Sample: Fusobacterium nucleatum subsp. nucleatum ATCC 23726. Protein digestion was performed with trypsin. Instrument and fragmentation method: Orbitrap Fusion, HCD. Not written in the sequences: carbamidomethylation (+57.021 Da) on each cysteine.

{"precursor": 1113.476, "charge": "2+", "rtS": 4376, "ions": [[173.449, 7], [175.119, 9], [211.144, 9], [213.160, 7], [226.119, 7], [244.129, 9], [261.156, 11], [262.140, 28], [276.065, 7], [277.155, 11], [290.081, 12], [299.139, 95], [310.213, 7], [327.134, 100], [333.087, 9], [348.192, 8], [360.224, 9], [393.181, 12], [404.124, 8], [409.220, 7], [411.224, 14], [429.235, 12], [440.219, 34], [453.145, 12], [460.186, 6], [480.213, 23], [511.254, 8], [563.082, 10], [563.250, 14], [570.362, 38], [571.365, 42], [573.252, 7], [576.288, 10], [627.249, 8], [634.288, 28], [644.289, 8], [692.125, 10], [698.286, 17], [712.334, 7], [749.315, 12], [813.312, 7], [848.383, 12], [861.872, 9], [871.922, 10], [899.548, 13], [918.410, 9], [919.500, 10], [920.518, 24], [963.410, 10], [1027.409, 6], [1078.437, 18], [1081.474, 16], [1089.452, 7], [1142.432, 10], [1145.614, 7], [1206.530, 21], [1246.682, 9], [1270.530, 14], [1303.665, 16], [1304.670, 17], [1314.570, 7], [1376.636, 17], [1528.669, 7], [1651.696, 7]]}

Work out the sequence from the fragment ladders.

The neutral mass of the precursor (m/z 1113.476, 2+) is 2224.937 Da.

The y-ion series, read from the C-terminus, with a start of 19.018 (water plus a proton):
y2 262.140: +243.122 = a gap that could be D + K, or R + S
y3 393.181: +131.041 = M
y4 480.213: +87.032 = S
y5 627.249: +147.036 = M(+15.99)
y6 698.286: +71.037 = A
y7 813.312: +115.026 = D
y9 1027.409: +214.097 = a gap that could be D + V
y10 1142.432: +115.023 = D
y11 1270.530: +128.098 = K
Delta mass, final y ion to intact peptide (MH+): 955.41 = an unresolved gap

b series from the N-terminal end, starting value H+ (1.007):
b2 327.134: +326.127 = perhaps Y + Y
b3 440.219: +113.085 = L/I
b4 511.254: +71.035 = A
b? 1314.570: +803.316 = an unresolved gap
b? 1528.669: +214.099 = a gap that could be D + V

The complement of y 1270.530 lies 445.17 from b 511.254: an unresolved gap
The complement of y 1027.409 lies 115.03 from b 1314.570: D
The complement of y 813.312 lies 99.07 from b 1314.570: V

So far the sequence reads [326.127]LA[445.17]KDDVDAM(ox)SM[243.122], with masses in place of the unread parts. Leu and Ile weigh the same, so both are written L.

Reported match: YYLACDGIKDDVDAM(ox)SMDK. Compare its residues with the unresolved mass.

YY accounts for the 326.127 gap (calc. 326.127).
C(cam)DGI accounts for the 445.17 gap (calc. 445.163).
DK accounts for the 243.122 gap (calc. 243.122).
Its calculated mass is 2224.933 Da, and the precursor gives 2224.937.

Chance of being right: 99%
Fragment matches:
ion	m/z
b2	327.134
a2	299.139
b3	440.219
y6-CH4SO	634.288
y2	262.140
y4	480.213
y11-CH4SO	1206.530
y10-CH4SO	1078.437
y6	698.286
y13-CH4SO	1376.636
precursor-CH4SO++	1081.474
y11	1270.530
y5-CH4SO	563.250
y3	393.181
y8-CH4SO	848.383
y7-CH4SO	749.315
y9-CH4SO	963.410
y10	1142.432
int(CDG)	333.087
y2-H2O	244.129
b4	511.254
int(ACDG)	404.124
y5	627.249
int(YLA)	348.192
y15-CH4SO	1651.696
b13	1528.669
b11	1314.570
y7	813.312
int(LACD)	460.186
y9	1027.409